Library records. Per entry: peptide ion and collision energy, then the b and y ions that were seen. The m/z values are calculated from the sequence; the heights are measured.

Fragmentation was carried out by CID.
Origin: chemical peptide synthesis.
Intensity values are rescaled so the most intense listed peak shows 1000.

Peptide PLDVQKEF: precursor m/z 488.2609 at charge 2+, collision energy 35
166.086;180 "y1"
211.144;280 "b2"
295.129;50 "y2"
325.679;20 "y5^2"
326.171;360 "b3"
341.200;40 "b6^2"
383.193;40 "y6^2"
405.721;660 "b7^2"
423.224;180 "y3"
425.239;170 "b4"
439.735;20 "y7^2"
551.282;160 "y4"
553.298;250 "b5"
650.351;230 "y5"
681.393;240 "b6"
765.378;1000 "y6"
810.436;190 "b7"
878.462;170 "y7"

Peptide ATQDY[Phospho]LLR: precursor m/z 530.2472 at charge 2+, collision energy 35
173.092;40 "b2"
175.119;190 "y1"
288.203;270 "y2"
301.151;30 "b3"
401.287;90 "y3"
416.178;100 "b4"
444.205;1000 "y6^2"
494.729;220 "y7^2"
644.317;190 "y4"
659.207;30 "b5"
759.344;440 "y5"
772.291;50 "b6"
885.375;100 "b7"
887.402;80 "y6"

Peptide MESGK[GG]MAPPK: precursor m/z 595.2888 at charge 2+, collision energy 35
244.166;140 "y2"
261.090;170 "b2"
324.145;10 "b5^2"
341.218;1000 "y3"
348.122;30 "b3"
412.255;130 "y4"
465.247;220 "y8^2"
473.710;20 "b8^2"
522.236;30 "b9^2"
529.769;60 "y9^2"
543.296;150 "y5"
647.282;90 "b5"
778.322;90 "b6"
785.434;30 "y6"
842.455;110 "y7"
849.359;890 "b7"
929.487;540 "y8"
946.412;60 "b8"
1043.465;10 "b9"
1058.530;40 "y9"